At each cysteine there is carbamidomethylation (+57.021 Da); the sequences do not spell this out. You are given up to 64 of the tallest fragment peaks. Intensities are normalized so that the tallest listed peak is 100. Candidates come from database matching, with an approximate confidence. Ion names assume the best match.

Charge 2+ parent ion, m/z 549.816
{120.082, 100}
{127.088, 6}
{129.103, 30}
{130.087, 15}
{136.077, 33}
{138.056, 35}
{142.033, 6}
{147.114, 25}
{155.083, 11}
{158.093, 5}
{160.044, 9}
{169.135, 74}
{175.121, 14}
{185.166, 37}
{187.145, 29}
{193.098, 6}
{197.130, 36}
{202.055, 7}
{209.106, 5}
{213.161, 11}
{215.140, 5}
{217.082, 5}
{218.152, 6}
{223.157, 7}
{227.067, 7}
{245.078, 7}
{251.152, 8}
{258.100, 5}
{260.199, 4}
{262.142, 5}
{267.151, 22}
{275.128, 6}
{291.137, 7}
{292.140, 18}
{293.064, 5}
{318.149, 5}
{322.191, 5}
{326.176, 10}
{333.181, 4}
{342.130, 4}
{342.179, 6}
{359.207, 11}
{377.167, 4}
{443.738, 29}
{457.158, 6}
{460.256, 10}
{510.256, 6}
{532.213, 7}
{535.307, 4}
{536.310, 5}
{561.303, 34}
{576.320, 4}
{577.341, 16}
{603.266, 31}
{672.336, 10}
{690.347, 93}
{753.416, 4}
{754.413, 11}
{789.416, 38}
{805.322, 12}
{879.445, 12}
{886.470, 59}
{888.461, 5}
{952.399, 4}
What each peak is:
mz,ion
158.09,y1-NH3+
175.12,y1+
185.17,a2+
213.16,b2+
326.18,internal PVE
342.18,y3-NH3+
359.21,y3+
443.74,y8++
460.26,y4+
561.30,y5+
672.34,y6-H2O+
690.35,y6+
789.42,y7+
886.47,y8+
Sequences that fit: {"VLPVETTPSR": "very high, 99%"}
Modifications: none; Monoisotopic mass: 1097.6081 Da; Measured neutral mass: 1097.617 Da; Order not fixed by the main ion series: V1-L2, P8-S9

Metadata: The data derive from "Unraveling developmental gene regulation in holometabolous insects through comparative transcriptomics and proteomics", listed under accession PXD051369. The biological material was derived from Bombyx mori. Sample details: material: whole animal; time: egg, freshly laid (white); stage: egg. Proteins were cut into peptides with trypsin. The spectra come from Orbitrap Exploris 480, and fragmentation was by HCD.